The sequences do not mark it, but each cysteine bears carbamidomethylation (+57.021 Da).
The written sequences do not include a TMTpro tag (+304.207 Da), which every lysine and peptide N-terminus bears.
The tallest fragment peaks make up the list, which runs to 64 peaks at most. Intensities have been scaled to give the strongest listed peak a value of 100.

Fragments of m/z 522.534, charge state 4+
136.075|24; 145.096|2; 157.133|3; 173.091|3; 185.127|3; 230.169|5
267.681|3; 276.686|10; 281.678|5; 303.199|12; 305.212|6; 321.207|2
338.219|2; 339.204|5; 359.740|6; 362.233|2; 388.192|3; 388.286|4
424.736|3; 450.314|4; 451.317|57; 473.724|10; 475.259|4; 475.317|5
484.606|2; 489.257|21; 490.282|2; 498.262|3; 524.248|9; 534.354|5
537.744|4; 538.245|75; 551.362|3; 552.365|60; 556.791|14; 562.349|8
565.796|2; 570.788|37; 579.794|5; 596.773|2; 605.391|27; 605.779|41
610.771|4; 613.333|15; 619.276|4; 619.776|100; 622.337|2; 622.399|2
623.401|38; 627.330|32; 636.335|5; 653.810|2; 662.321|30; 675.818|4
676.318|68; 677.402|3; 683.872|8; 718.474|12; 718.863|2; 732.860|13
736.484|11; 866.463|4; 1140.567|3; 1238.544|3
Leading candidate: RFS[Phospho]GNEYILATK
Probability: 98%
PTMs: phosphorylation on S3 | Theoretical neutral mass: 2086.1109 Da | Matched intensity: 77% | Bond coverage: 8 of 11 | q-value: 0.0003 | Order taken from the database: R1-S3, G4-N5
Fragment ions:
136.075 → immonium Y
145.096 → AT-CO internal
157.133 → LA-CO internal
173.091 → AT internal
185.127 → LA internal
267.681 → y2-H2O 2+
276.686 → y2 2+
303.199 → y3-H2O 2+
305.212 → intact tag
339.204 → b3-H3PO4 2+
359.740 → y4-H2O 2+
388.192 → b3 2+
424.736 → b5-H3PO4 2+
451.317 → y1
473.724 → b5 2+
489.257 → b6-H3PO4 2+
534.354 → y2-H2O
538.245 → b6 2+
552.365 → y2
570.788 → b7-H3PO4 2+
605.391 → y3-H2O
610.771 → b7-H2O 2+
619.776 → b7 2+
623.401 → y3
627.330 → b8-H3PO4 2+
676.318 → b8 2+
677.402 → b3-H3PO4
683.872 → b9-H3PO4 2+
718.474 → y4-H2O
732.860 → b9 2+
736.484 → y4
1140.567 → b7-H3PO4
1238.544 → b7

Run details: Sample details: fraction: 6. Protein digestion was performed with trypsin. Fragmentation = HCD.